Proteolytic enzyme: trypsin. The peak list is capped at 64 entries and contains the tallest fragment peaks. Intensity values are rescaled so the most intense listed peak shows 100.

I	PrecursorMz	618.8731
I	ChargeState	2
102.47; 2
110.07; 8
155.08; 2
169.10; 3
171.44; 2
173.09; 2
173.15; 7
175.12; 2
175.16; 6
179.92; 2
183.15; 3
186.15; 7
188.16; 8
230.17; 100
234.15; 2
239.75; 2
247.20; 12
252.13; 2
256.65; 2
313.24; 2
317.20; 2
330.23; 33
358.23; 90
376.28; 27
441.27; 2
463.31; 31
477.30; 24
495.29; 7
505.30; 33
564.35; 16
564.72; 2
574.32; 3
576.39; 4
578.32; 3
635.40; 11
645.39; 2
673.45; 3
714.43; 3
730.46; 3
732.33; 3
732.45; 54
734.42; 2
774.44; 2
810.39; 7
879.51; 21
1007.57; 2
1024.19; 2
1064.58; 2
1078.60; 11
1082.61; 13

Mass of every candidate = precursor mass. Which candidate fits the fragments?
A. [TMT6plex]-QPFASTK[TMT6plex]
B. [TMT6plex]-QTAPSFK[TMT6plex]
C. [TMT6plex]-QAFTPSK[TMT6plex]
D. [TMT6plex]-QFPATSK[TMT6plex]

D

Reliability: firm
Peak identities:
155.08,internal AT-H2O
169.10,internal PA
173.09,internal AT
230.17,whole tag
330.23,a1
358.23,b1
376.28,y1
463.31,y2
477.30,a2
505.30,b2
564.35,y3
635.40,y4
714.43,y5-H2O
732.45,y5
774.44,b5
879.51,y6